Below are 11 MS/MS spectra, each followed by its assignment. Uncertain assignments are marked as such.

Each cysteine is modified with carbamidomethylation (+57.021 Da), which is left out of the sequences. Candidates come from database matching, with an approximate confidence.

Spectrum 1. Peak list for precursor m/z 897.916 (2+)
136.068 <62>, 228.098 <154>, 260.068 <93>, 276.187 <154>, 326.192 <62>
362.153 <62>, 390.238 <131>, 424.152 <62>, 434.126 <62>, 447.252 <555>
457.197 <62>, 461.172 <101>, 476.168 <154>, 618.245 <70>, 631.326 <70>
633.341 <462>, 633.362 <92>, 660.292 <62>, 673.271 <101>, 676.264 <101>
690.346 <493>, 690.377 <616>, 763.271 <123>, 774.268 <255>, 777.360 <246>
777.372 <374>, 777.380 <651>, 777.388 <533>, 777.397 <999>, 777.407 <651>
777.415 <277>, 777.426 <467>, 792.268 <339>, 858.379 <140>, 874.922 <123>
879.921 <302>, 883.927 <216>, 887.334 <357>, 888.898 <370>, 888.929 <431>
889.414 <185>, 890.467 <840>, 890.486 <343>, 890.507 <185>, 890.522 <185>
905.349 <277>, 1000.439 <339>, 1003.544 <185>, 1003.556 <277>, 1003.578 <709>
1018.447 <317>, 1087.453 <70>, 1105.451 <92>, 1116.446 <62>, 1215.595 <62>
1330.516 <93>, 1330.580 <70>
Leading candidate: none found

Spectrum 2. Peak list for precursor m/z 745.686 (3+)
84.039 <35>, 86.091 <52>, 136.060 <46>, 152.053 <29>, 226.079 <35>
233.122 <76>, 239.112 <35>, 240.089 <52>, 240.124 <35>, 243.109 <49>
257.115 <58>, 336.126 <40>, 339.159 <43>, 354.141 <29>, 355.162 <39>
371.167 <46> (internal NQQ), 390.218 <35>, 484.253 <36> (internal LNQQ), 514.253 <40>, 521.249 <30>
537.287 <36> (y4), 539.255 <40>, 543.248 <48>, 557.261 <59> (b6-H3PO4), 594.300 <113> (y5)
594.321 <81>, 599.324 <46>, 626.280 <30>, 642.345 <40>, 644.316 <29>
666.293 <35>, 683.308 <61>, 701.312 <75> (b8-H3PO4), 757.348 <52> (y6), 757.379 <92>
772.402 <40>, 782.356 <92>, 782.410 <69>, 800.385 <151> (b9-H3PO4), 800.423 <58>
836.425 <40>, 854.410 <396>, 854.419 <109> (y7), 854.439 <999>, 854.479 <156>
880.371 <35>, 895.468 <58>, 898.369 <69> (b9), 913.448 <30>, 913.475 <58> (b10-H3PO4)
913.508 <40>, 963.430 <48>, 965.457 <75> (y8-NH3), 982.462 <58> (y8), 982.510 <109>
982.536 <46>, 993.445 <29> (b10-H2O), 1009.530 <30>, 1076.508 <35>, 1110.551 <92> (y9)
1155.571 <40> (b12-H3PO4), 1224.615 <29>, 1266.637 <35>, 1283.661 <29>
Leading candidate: GTVS[+79.9663]TESGVLNQQPYGFNTR
Match probability: 40%
Other possibilities: GTVST[+79.9663]ESGVLNQQPYGFNTR, probability 25%; GTVSTES[+79.9663]GVLNQQPYGFNTR, probability 15%; GT[+79.9663]VSTESGVLNQQPYGFNTR, probability 15%
Localization is not certain.
Protein match: Peroxiredoxin OsmC (osmC, P0C0L2)
Protein positions: 20-39

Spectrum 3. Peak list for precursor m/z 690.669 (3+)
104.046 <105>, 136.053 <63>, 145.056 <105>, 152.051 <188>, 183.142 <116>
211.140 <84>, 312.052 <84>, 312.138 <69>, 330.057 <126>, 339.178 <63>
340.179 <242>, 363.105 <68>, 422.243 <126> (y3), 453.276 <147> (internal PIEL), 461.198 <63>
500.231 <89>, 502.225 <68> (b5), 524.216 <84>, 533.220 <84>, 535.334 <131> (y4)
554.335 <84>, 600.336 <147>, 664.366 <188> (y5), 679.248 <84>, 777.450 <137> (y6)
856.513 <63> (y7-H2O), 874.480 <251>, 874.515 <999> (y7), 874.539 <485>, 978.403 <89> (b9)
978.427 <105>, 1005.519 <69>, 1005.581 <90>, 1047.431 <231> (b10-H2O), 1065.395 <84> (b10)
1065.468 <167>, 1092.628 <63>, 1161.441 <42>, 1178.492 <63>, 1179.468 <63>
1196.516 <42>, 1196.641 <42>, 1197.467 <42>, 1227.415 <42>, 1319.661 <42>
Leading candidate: SGEIDM[+15.9949]TNNSMPIELFQK
Match probability: 75%
Other possibilities: SGEIDMTNNSM[+15.9949]PIELFQK, probability 10%
Localization is not certain.
Protein match: Periplasmic oligopeptide-binding protein OppA (oppA, P23843)
Protein positions: 264-281

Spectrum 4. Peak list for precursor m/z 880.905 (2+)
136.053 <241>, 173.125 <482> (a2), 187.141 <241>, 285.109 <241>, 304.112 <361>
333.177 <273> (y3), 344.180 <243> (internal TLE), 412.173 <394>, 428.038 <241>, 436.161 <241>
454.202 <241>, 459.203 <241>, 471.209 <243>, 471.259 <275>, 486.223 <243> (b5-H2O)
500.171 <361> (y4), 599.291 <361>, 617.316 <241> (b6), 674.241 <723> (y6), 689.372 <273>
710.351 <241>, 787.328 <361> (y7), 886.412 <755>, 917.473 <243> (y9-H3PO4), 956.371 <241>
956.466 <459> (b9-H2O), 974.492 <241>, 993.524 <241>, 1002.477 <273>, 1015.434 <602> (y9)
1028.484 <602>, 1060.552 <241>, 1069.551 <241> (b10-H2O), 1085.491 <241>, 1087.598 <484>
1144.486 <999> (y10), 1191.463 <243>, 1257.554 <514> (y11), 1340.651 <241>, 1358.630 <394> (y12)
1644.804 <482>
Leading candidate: SLSDTLEEVLSSS[+79.9663]GEK
Match probability: 55%
Other possibilities: SLSDTLEEVLSS[+79.9663]SGEK, probability 25%; SLSDTLEEVLS[+79.9663]SSGEK, probability 15%
Localization is not certain.
Protein match: Uncharacterized protein YqjD (yqjD, P64583)
Protein positions: 16-31

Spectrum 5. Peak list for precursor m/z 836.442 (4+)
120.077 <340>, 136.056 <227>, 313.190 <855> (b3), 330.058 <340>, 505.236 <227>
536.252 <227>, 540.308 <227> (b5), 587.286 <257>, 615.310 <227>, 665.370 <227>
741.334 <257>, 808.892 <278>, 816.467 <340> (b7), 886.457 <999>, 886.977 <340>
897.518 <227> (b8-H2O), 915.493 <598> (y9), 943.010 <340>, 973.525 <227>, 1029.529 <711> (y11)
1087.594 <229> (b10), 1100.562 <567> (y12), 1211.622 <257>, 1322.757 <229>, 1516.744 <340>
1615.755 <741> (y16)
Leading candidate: IAQVQYLVDGLEEIGVVCQQAGGHAAFVDAGK
Match probability: 60%
Other possibilities: n/a

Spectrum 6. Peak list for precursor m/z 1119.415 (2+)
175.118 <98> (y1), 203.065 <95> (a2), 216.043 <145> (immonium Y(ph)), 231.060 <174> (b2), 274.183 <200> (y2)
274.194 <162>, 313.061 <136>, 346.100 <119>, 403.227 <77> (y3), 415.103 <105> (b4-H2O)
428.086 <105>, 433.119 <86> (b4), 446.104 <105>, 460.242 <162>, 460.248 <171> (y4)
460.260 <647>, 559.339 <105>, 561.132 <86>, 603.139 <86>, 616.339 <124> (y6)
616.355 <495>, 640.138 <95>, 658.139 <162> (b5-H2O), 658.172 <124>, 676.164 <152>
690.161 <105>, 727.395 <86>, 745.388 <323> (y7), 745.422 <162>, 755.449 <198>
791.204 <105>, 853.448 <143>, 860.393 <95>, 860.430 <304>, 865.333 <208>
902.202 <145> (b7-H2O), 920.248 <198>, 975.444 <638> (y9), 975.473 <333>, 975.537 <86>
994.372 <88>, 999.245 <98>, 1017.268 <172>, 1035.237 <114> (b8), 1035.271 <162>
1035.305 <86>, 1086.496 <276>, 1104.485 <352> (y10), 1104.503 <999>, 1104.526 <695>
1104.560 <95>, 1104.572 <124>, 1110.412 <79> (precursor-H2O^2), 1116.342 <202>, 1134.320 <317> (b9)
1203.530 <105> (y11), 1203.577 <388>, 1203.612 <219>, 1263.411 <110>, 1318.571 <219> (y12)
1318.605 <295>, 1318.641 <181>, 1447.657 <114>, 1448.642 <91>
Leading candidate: DDDSY[+79.9663]DEDVEDDEGVGEVR
Match probability: 99%
Other possibilities: n/a
Protein match: Cell division protein ZipA (zipA, Q8X492)
Protein positions: 49-67

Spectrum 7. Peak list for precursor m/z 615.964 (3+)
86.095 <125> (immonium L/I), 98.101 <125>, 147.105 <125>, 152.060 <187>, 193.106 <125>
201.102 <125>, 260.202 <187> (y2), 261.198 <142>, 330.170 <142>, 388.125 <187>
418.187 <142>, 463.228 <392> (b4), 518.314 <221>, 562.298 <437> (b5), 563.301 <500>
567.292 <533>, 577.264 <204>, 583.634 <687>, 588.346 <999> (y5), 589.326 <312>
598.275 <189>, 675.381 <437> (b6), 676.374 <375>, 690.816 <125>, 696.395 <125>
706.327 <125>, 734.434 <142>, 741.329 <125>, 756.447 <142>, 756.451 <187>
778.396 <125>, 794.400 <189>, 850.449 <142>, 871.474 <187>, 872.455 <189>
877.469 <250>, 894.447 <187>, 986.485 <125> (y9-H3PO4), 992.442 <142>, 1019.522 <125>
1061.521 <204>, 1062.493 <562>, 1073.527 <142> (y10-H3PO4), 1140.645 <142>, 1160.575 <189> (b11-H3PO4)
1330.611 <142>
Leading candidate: [-17.0265]-QLTHVLSDDS[+79.9663]VAEQLK
Match probability: 65%
Other possibilities: [-17.0265]-QLTHVLS[+79.9663]DDSVAEQLK, probability 25%
Localization is not certain.
Protein match: Multiphosphoryl transfer protein (fruB, P69812)
Protein positions: 112-127

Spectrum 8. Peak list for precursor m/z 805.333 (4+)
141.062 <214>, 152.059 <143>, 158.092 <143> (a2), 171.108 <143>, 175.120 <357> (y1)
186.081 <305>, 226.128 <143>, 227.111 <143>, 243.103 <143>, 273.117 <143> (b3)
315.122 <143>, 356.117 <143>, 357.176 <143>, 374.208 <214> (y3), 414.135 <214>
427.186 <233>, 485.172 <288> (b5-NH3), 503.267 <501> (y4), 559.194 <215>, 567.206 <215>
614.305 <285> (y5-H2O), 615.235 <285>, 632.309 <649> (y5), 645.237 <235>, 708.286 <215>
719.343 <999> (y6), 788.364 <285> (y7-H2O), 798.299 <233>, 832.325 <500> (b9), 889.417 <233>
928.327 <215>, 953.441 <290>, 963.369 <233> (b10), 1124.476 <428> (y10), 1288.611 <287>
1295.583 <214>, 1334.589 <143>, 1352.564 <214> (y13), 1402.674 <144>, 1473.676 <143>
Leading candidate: NASNDGSEGMLGAGTGM[+15.9949]DANGGNGNM[+15.9949]SSEEQAR
Match probability: 70%
Other possibilities: NASNDGSEGM[+15.9949]LGAGTGMDANGGNGNM[+15.9949]SSEEQAR, probability 15%
Localization is not certain.
Protein match: Peptidoglycan-associated lipoprotein (pal, P0A913)
Protein positions: 27-59

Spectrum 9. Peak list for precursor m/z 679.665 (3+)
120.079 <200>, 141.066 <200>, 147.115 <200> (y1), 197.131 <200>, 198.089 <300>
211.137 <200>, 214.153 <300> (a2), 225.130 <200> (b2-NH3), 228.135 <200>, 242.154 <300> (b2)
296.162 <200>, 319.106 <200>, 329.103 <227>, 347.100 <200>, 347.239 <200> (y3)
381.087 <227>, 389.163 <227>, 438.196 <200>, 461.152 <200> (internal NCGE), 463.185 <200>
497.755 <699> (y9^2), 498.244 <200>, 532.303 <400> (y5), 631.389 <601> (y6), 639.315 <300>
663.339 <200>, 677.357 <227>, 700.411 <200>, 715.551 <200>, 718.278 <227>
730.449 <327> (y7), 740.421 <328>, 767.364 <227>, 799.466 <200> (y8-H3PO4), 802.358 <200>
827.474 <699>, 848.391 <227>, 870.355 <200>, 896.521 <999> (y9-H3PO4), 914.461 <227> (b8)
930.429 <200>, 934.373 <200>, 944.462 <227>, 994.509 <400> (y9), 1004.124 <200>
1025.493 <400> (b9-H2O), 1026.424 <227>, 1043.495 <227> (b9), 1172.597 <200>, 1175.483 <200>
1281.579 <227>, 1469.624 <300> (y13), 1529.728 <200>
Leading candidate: QIVLNCGEEPS[+79.9663]VVANTVK
Match probability: 90%
Other possibilities: n/a
Protein match: Chaperonin GroEL (groEL, P0A6F7)
Protein positions: 453-470

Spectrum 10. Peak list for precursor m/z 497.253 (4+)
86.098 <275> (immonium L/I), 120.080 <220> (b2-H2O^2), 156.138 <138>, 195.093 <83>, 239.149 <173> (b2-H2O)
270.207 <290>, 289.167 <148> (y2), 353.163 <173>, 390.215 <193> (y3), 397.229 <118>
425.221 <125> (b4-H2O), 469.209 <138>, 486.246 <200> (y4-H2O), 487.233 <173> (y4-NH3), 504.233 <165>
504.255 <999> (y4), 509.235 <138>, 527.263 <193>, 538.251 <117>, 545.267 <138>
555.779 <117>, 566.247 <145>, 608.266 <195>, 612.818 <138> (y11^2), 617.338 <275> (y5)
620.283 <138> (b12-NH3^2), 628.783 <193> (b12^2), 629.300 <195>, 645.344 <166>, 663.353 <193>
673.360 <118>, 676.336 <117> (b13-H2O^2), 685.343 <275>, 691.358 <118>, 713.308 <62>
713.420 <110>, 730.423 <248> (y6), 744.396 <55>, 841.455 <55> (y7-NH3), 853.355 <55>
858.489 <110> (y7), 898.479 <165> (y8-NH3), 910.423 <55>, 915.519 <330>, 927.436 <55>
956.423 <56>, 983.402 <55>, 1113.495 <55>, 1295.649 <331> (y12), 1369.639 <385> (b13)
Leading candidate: QKGETFADGHGQLLNTNR
Match probability: 90%
Other possibilities: n/a
Protein match: Respiratory nitrate reductase 1 alpha chain (narG, P09152)
Protein positions: 13-30

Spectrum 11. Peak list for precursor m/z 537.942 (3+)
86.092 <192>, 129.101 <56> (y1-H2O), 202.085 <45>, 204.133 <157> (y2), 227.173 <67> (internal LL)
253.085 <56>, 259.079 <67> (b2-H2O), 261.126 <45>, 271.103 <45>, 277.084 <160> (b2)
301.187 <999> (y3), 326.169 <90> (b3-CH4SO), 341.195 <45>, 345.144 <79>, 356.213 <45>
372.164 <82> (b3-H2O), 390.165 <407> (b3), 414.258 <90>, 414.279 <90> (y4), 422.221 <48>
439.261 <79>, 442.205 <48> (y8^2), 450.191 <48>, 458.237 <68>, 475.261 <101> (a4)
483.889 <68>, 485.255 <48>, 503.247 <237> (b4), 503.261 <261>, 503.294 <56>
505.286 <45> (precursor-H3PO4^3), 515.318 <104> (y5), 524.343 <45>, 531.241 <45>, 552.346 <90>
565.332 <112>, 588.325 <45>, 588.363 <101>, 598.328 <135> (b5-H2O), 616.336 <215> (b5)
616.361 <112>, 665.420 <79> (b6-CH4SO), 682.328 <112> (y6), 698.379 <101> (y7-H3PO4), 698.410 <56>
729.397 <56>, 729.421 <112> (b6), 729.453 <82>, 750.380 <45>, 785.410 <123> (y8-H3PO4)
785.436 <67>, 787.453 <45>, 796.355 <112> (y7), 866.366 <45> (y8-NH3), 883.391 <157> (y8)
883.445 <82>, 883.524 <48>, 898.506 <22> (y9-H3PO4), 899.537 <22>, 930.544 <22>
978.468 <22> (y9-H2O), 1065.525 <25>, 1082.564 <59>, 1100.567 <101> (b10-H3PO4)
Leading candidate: M[+15.9949]ELLLLSNS[+79.9663]TLPGK
Match probability: 95%
Other possibilities: n/a
Protein match: Peptidase E (pepE, P0A7C7)
Protein positions: 1-14

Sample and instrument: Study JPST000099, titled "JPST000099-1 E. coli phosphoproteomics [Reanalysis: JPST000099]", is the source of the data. The sample material stems from Escherichia coli. The digest was prepared with trypsin. Data acquired on TripleTOF 5600.